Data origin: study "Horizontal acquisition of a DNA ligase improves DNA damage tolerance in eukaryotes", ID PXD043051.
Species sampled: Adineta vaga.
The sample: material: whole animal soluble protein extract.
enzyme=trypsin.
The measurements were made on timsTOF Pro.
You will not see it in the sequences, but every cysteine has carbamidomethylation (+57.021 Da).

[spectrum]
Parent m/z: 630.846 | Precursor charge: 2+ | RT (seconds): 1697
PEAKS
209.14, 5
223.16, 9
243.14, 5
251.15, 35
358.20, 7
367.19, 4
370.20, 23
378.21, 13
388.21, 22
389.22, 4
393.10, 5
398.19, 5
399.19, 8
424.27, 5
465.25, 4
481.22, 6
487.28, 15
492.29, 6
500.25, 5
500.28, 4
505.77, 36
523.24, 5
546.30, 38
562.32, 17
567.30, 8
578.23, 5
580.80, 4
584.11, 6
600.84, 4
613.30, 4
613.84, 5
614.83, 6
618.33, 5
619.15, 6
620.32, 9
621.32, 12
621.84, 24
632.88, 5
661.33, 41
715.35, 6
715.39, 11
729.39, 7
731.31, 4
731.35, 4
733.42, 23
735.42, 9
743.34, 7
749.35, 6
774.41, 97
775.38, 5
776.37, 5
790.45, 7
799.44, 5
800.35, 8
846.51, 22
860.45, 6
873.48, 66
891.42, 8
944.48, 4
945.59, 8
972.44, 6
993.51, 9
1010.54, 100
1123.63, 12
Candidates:
1) HLHVLDLSGNR (99%)
Modifications: none | Chemical formula: C54H89N19O16 | Monoisotopic mass: 1259.6735 Da | Share of listed intensity explained: 64% | Backbone bonds with an ion: 6 of 10 | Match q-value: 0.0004 | Precursor neutral mass: 1259.677 Da | Order not fixed by the main ion series: L7-R11
Fragment matches:
1010.54 y9
774.41 y7
873.48 y8
661.33 y6
546.30 y5
505.77 y9 2+
251.15 b2
621.84 p-H2O 2+
370.20 b3-H2O
388.21 b3
562.32 y10 2+
487.28 b4
1123.63 y10
715.39 b6
223.16 a2
993.51 y9-NH3
358.20 b6 2+